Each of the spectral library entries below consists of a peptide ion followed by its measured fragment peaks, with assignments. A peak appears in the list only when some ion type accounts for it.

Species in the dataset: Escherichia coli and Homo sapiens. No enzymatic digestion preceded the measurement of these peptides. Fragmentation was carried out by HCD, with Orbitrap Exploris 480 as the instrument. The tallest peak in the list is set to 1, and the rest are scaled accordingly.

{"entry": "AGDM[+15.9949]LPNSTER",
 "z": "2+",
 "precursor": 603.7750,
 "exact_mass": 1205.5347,
 "peak_list": {"129.066": [0.02, "b_2"], "175.119": [0.04, "y_1"], "244.093": [0.10, "b_3"], "299.135": [0.03, "PNS internal"], "320.091": [0.06, "GDM[+15.9949] internal"], "327.129": [0.02, "b_4-CH4SO"], "352.169": [0.02, "y_6 2+"], "391.128": [0.13, "b_4"], "412.220": [0.04, "LPNS internal"], "433.175": [0.02, "GDM[+15.9949]L internal"], "440.213": [0.07, "b_5-CH4SO"], "476.217": [0.12, "a_5"], "492.241": [0.02, "y_4"], "504.211": [0.03, "b_5"], "571.774": [0.08, "precursor-CH4SO 2+"], "606.284": [0.04, "y_5"], "685.323": [0.02, "y_6-H2O"], "686.310": [0.04, "y_6-NH3"], "703.337": [1.00, "y_6"], "816.420": [0.15, "y_7"], "899.458": [0.01, "y_8-CH4SO"], "963.450": [0.02, "y_8"]}}
Confidence in the match: 0.99

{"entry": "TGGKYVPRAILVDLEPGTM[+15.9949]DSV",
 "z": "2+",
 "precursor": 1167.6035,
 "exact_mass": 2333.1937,
 "peak_list": {"136.076": [0.01, "immonium Y"], "186.124": [0.03, "GK internal"], "238.119": [0.01, "PGT-H2O internal"], "249.091": [0.01, "TM[+15.9949] internal"], "256.129": [0.02, "PGT internal"], "263.070": [0.03, "M[+15.9949]D internal"], "344.193": [0.03, "b_4"], "350.100": [0.02, "M[+15.9949]DS internal"], "364.117": [0.01, "TM[+15.9949]D internal"], "403.166": [0.05, "PGTM[+15.9949] internal"], "467.181": [0.03, "y_4"], "489.246": [0.02, "b_5-H2O"], "507.257": [0.05, "b_5"], "518.192": [0.13, "PGTM[+15.9949]D internal"], "568.228": [0.02, "y_5"], "578.332": [0.02, "a_6"], "588.313": [0.01, "b_6-H2O"], "605.222": [0.04, "PGTM[+15.9949]DS internal"], "606.326": [0.11, "b_6"], "658.304": [0.29, "y_7-CH4SO"], "685.893": [0.03, "b_13 2+"], "704.292": [0.10, "y_7-H2O"], "722.303": [1.00, "y_7"], "806.957": [0.04, "b_15 2+"], "851.343": [0.04, "y_8"], "855.482": [0.01, "b_16 2+"], "859.487": [0.01, "b_8"], "925.518": [0.01, "b_18-H2O 2+"], "930.518": [0.02, "b_9"], "934.520": [0.02, "b_18 2+"], "964.426": [0.02, "y_9"], "1043.604": [0.06, "b_10"], "1065.555": [0.03, "b_20 2+"], "1100.563": [0.01, "b_21-NH3 2+"], "1128.690": [0.01, "a_11"], "1135.609": [0.08, "precursor-CH4SO 2+"], "1156.686": [0.05, "b_11"], "1158.606": [0.05, "precursor-H2O 2+"], "1227.762": [0.03, "a_12"], "1255.755": [0.13, "b_12"], "1370.782": [0.20, "b_13"], "1455.863": [0.01, "a_14"], "1483.864": [0.09, "b_14"], "1584.913": [0.11, "a_15"], "1594.887": [0.02, "b_15-H2O"], "1595.894": [0.02, "b_15-NH3"], "1612.909": [0.81, "b_15"], "1664.884": [0.03, "y_16-CH4SO"], "1728.896": [0.06, "y_16"], "1766.985": [0.02, "b_17"], "1868.039": [0.01, "b_18"]}}
Confidence in the match: 0.99